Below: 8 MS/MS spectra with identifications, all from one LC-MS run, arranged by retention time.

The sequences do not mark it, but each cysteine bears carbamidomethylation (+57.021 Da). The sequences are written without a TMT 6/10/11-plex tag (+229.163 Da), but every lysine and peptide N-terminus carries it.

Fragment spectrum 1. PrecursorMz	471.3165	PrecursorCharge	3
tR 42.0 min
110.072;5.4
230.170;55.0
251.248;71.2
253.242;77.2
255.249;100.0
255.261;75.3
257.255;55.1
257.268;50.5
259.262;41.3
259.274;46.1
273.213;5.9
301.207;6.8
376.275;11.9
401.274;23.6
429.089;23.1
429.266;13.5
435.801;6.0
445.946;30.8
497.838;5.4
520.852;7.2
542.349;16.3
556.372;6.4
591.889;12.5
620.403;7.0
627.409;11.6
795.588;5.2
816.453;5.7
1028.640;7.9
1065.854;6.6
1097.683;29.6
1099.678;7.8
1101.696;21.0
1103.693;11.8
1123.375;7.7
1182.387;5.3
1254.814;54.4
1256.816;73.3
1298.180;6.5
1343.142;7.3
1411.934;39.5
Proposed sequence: AAGIHKK (0.90)
Mods: only the fixed ones
Mass error: -0.2 ppm
Matched intensity: 19%
Bonds covered: 5 of 6
Ions assigned:
110.072;5.4 (imm. H)
230.170;55.0 (cleaved tag)
251.248;71.2 (?)
253.242;77.2 (?)
255.249;100.0 (?)
255.261;75.3 (?)
257.255;55.1 (?)
257.268;50.5 (?)
259.262;41.3 (?)
259.274;46.1 (?)
273.213;5.9 (a1)
301.207;6.8 (b1)
376.275;11.9 (y1)
401.274;23.6 (a3)
429.089;23.1 (?)
429.266;13.5 (b3)
435.801;6.0 (y3++)
445.946;30.8 (?)
497.838;5.4 (?)
520.852;7.2 (y5++)
542.349;16.3 (b4)
556.372;6.4 (y6++)
591.889;12.5 (?)
620.403;7.0 (?)
627.409;11.6 (?)
795.588;5.2 (?)
816.453;5.7 (?)
1028.640;7.9 (?)
1065.854;6.6 (?)
1097.683;29.6 (?)
1099.678;7.8 (?)
1101.696;21.0 (?)
1103.693;11.8 (?)
1123.375;7.7 (?)
1182.387;5.3 (?)
1254.814;54.4 (?)
1256.816;73.3 (?)
1298.180;6.5 (?)
1343.142;7.3 (?)
1411.934;39.5 (precursor)

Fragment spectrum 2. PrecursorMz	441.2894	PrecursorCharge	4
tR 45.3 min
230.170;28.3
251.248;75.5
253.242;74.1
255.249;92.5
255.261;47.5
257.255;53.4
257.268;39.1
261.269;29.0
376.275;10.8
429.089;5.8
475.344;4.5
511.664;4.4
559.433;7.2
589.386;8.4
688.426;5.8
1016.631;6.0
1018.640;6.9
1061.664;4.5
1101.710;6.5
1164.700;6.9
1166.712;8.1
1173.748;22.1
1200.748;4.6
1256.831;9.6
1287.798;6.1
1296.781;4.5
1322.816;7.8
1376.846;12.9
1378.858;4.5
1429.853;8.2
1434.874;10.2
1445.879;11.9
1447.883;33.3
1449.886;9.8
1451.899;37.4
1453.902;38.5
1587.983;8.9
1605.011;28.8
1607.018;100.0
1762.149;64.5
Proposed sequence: KNKDNVK (0.90)
Mods: only the fixed ones
Mass error: +0.1 ppm
Matched intensity: 10%
Bonds covered: 4 of 6
Ions assigned:
230.170;28.3 (cleaved tag)
251.248;75.5 (?)
253.242;74.1 (?)
255.249;92.5 (?)
255.261;47.5 (?)
257.255;53.4 (?)
257.268;39.1 (?)
261.269;29.0 (?)
376.275;10.8 (y1)
429.089;5.8 (?)
475.344;4.5 (y2)
511.664;4.4 (?)
559.433;7.2 (a1)
589.386;8.4 (y3)
688.426;5.8 (?)
1016.631;6.0 (?)
1018.640;6.9 (?)
1061.664;4.5 (y5)
1101.710;6.5 (?)
1164.700;6.9 (?)
1166.712;8.1 (?)
1173.748;22.1 (b4)
1200.748;4.6 (?)
1256.831;9.6 (?)
1287.798;6.1 (b5)
1296.781;4.5 (?)
1322.816;7.8 (?)
1376.846;12.9 (?)
1378.858;4.5 (?)
1429.853;8.2 (?)
1434.874;10.2 (?)
1445.879;11.9 (?)
1447.883;33.3 (?)
1449.886;9.8 (?)
1451.899;37.4 (?)
1453.902;38.5 (?)
1587.983;8.9 (?)
1605.011;28.8 (?)
1607.018;100.0 (?)
1762.149;64.5 (?)

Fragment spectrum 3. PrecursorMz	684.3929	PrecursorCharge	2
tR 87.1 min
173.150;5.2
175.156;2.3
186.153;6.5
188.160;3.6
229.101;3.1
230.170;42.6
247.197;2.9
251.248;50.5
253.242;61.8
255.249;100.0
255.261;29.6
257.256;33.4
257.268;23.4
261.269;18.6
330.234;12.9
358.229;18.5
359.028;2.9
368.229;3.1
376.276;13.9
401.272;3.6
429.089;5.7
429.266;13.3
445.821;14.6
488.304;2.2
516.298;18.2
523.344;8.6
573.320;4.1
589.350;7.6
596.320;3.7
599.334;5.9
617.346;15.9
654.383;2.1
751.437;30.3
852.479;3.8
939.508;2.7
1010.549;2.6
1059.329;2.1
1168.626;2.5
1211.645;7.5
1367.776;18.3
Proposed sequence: QASTPMFK (0.99)
Mods: only the fixed ones
Mass error: +2.0 ppm
Matched intensity: 37%
Bonds covered: 7 of 7
Ions assigned:
173.150;5.2 (?)
175.156;2.3 (?)
186.153;6.5 (?)
188.160;3.6 (?)
229.101;3.1 (?)
230.170;42.6 (cleaved tag)
247.197;2.9 (?)
251.248;50.5 (?)
253.242;61.8 (?)
255.249;100.0 (?)
255.261;29.6 (?)
257.256;33.4 (?)
257.268;23.4 (?)
261.269;18.6 (?)
330.234;12.9 (a1)
358.229;18.5 (b1)
359.028;2.9 (?)
368.229;3.1 (?)
376.276;13.9 (y1)
401.272;3.6 (a2)
429.089;5.7 (?)
429.266;13.3 (b2)
445.821;14.6 (?)
488.304;2.2 (a3)
516.298;18.2 (b3)
523.344;8.6 (y2)
573.320;4.1 (?)
589.350;7.6 (a4)
596.320;3.7 (?)
599.334;5.9 (b4-H2O)
617.346;15.9 (b4)
654.383;2.1 (y3)
751.437;30.3 (y4)
852.479;3.8 (y5)
939.508;2.7 (y6)
1010.549;2.6 (y7)
1059.329;2.1 (?)
1168.626;2.5 (?)
1211.645;7.5 (?)
1367.776;18.3 (precursor)

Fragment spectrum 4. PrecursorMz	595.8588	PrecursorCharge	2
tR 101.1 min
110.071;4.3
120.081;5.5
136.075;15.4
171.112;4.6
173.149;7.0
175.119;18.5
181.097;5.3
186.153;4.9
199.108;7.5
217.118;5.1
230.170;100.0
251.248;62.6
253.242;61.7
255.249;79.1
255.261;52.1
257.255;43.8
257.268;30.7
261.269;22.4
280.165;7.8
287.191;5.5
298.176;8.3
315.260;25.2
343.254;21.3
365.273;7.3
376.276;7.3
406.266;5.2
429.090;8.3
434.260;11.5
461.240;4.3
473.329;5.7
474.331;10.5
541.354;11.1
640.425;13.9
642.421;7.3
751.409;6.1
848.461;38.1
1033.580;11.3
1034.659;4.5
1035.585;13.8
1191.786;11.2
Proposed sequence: LPTVYNVR (0.98)
Mods: only the fixed ones
Mass error: +0.7 ppm
Matched intensity: 32%
Bonds covered: 5 of 7
Ions assigned:
110.071;4.3 (?)
120.081;5.5 (?)
136.075;15.4 (imm. Y)
171.112;4.6 (?)
173.149;7.0 (?)
175.119;18.5 (y1)
181.097;5.3 (?)
186.153;4.9 (?)
199.108;7.5 (?)
217.118;5.1 (?)
230.170;100.0 (cleaved tag)
251.248;62.6 (?)
253.242;61.7 (?)
255.249;79.1 (?)
255.261;52.1 (?)
257.255;43.8 (?)
257.268;30.7 (?)
261.269;22.4 (?)
280.165;7.8 (?)
287.191;5.5 (?)
298.176;8.3 (?)
315.260;25.2 (a1)
343.254;21.3 (b1)
365.273;7.3 (?)
376.276;7.3 (?)
406.266;5.2 (?)
429.090;8.3 (?)
434.260;11.5 (?)
461.240;4.3 (?)
473.329;5.7 (?)
474.331;10.5 (?)
541.354;11.1 (b3)
640.425;13.9 (b4)
642.421;7.3 (?)
751.409;6.1 (y6)
848.461;38.1 (y7)
1033.580;11.3 (?)
1034.659;4.5 (?)
1035.585;13.8 (?)
1191.786;11.2 (?)

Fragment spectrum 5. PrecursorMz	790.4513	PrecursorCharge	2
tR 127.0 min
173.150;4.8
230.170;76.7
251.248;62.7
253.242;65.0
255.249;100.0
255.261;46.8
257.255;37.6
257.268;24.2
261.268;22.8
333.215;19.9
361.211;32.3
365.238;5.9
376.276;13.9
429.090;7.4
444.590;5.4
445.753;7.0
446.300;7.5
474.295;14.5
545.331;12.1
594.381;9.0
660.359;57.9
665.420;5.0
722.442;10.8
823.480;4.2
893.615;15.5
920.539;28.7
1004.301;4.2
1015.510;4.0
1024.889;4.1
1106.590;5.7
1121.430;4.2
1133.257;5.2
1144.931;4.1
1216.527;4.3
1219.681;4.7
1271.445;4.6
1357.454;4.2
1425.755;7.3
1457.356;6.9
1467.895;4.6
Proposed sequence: MLADPTGAFAK (0.99)
Mods: only the fixed ones
Mass error: +2.2 ppm
Matched intensity: 39%
Bonds covered: 9 of 10
Ions assigned:
173.150;4.8 (?)
230.170;76.7 (cleaved tag)
251.248;62.7 (?)
253.242;65.0 (?)
255.249;100.0 (?)
255.261;46.8 (?)
257.255;37.6 (?)
257.268;24.2 (?)
261.268;22.8 (?)
333.215;19.9 (a1)
361.211;32.3 (b1)
365.238;5.9 (?)
376.276;13.9 (y1)
429.090;7.4 (?)
444.590;5.4 (?)
445.753;7.0 (?)
446.300;7.5 (a2)
474.295;14.5 (b2)
545.331;12.1 (b3)
594.381;9.0 (y3)
660.359;57.9 (b4)
665.420;5.0 (y4)
722.442;10.8 (y5)
823.480;4.2 (y6)
893.615;15.5 (?)
920.539;28.7 (y7)
1004.301;4.2 (?)
1015.510;4.0 (?)
1024.889;4.1 (?)
1106.590;5.7 (?)
1121.430;4.2 (?)
1133.257;5.2 (?)
1144.931;4.1 (?)
1216.527;4.3 (?)
1219.681;4.7 (y10)
1271.445;4.6 (?)
1357.454;4.2 (?)
1425.755;7.3 (?)
1457.356;6.9 (?)
1467.895;4.6 (?)

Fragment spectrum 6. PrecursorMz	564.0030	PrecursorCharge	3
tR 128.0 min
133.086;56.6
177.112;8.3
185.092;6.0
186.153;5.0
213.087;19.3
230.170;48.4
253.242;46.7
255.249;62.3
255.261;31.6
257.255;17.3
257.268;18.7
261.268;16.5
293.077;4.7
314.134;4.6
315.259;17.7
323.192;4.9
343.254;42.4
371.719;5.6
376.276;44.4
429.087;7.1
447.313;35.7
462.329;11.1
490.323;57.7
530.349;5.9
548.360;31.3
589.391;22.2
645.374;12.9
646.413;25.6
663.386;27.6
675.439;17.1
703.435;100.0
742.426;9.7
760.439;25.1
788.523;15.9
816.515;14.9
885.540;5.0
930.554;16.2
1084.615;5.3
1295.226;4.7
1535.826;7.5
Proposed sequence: IFVGGLNPDTAK (0.99)
Mods: only the fixed ones
Mass error: +0.3 ppm
Matched intensity: 68%
Bonds covered: 11 of 11
Ions assigned:
133.086;56.6 (?)
177.112;8.3 (?)
185.092;6.0 (internal-PD-CO)
186.153;5.0 (?)
213.087;19.3 (internal-PD)
230.170;48.4 (cleaved tag)
253.242;46.7 (?)
255.249;62.3 (?)
255.261;31.6 (?)
257.255;17.3 (?)
257.268;18.7 (?)
261.268;16.5 (?)
293.077;4.7 (?)
314.134;4.6 (internal-PDT)
315.259;17.7 (a1)
323.192;4.9 (y4-H2O++)
343.254;42.4 (b1)
371.719;5.6 (y5-H2O++)
376.276;44.4 (y1)
429.087;7.1 (?)
447.313;35.7 (y2)
462.329;11.1 (a2)
490.323;57.7 (b2)
530.349;5.9 (y3-H2O)
548.360;31.3 (y3)
589.391;22.2 (b3)
645.374;12.9 (y4-H2O)
646.413;25.6 (b4)
663.386;27.6 (y4)
675.439;17.1 (a5)
703.435;100.0 (b5)
742.426;9.7 (y5-H2O)
760.439;25.1 (y5)
788.523;15.9 (a6)
816.515;14.9 (b6)
885.540;5.0 (?)
930.554;16.2 (b7)
1084.615;5.3 (?)
1295.226;4.7 (?)
1535.826;7.5 (?)

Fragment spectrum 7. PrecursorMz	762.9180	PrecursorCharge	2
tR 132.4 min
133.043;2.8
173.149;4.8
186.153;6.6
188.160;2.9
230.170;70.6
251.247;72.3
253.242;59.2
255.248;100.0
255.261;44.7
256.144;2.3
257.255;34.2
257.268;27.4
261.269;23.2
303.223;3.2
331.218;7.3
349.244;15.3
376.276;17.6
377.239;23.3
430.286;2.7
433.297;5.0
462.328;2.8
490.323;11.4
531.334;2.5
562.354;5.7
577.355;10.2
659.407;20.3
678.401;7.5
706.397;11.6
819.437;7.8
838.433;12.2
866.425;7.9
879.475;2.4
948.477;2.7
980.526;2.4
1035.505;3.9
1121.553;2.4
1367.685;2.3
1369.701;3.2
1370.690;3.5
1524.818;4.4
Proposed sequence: FLSECPWK (0.99)
Mods: only the fixed ones
Mass error: +0.2 ppm
Matched intensity: 36%
Bonds covered: 7 of 7
Ions assigned:
133.043;2.8 (imm. C(cam))
173.149;4.8 (?)
186.153;6.6 (?)
188.160;2.9 (?)
230.170;70.6 (cleaved tag)
251.247;72.3 (?)
253.242;59.2 (?)
255.248;100.0 (?)
255.261;44.7 (?)
256.144;2.3 (?)
257.255;34.2 (?)
257.268;27.4 (?)
261.269;23.2 (?)
303.223;3.2 (?)
331.218;7.3 (?)
349.244;15.3 (a1)
376.276;17.6 (y1)
377.239;23.3 (b1)
430.286;2.7 (?)
433.297;5.0 (?)
462.328;2.8 (a2)
490.323;11.4 (b2)
531.334;2.5 (?)
562.354;5.7 (y2)
577.355;10.2 (b3)
659.407;20.3 (y3)
678.401;7.5 (a4)
706.397;11.6 (b4)
819.437;7.8 (y4)
838.433;12.2 (a5)
866.425;7.9 (b5)
879.475;2.4 (?)
948.477;2.7 (y5)
980.526;2.4 (?)
1035.505;3.9 (y6)
1121.553;2.4 (?)
1367.685;2.3 (?)
1369.701;3.2 (?)
1370.690;3.5 (?)
1524.818;4.4 (precursor)

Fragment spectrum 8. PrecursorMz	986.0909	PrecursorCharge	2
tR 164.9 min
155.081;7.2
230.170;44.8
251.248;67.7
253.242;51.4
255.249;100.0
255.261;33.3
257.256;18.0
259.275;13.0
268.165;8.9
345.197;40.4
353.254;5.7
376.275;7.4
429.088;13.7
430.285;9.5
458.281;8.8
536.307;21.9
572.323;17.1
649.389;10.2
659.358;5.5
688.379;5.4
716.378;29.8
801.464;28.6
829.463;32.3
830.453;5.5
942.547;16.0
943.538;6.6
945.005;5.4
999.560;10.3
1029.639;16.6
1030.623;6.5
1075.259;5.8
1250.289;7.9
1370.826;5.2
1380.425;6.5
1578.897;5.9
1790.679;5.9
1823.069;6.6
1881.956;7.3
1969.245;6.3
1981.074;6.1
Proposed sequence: DINSGLIGPLLICK (0.99)
Mods: only the fixed ones
Mass error: +1.6 ppm
Matched intensity: 44%
Bonds covered: 11 of 13
Ions assigned:
155.081;7.2 (?)
230.170;44.8 (cleaved tag)
251.248;67.7 (?)
253.242;51.4 (?)
255.249;100.0 (?)
255.261;33.3 (?)
257.256;18.0 (?)
259.275;13.0 (?)
268.165;8.9 (internal-IGP)
345.197;40.4 (b1)
353.254;5.7 (?)
376.275;7.4 (y1)
429.088;13.7 (?)
430.285;9.5 (a2)
458.281;8.8 (b2)
536.307;21.9 (y2)
572.323;17.1 (b3)
649.389;10.2 (y3)
659.358;5.5 (b4)
688.379;5.4 (a5)
716.378;29.8 (b5)
801.464;28.6 (a6)
829.463;32.3 (b6)
830.453;5.5 (?)
942.547;16.0 (b7)
943.538;6.6 (?)
945.005;5.4 (?)
999.560;10.3 (b8)
1029.639;16.6 (y7)
1030.623;6.5 (?)
1075.259;5.8 (?)
1250.289;7.9 (?)
1370.826;5.2 (?)
1380.425;6.5 (?)
1578.897;5.9 (?)
1790.679;5.9 (?)
1823.069;6.6 (?)
1881.956;7.3 (?)
1969.245;6.3 (?)
1981.074;6.1 (?)

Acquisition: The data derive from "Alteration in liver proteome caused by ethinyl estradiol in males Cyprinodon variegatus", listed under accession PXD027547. Taxonomy: Cyprinodon variegatus. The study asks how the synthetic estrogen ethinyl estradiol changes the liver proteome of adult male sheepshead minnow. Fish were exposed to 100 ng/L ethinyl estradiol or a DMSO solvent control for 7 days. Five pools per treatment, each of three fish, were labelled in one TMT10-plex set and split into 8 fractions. Experimental condition: run type: fraction series; material: liver; sex: male; TMT mix: 5 ethinyl estradiol 100 ng/L pools and 5 solvent control (DMSO) pools; time: 7 days exposure. The protease used was trypsin. Data acquired on LTQ Orbitrap Elite.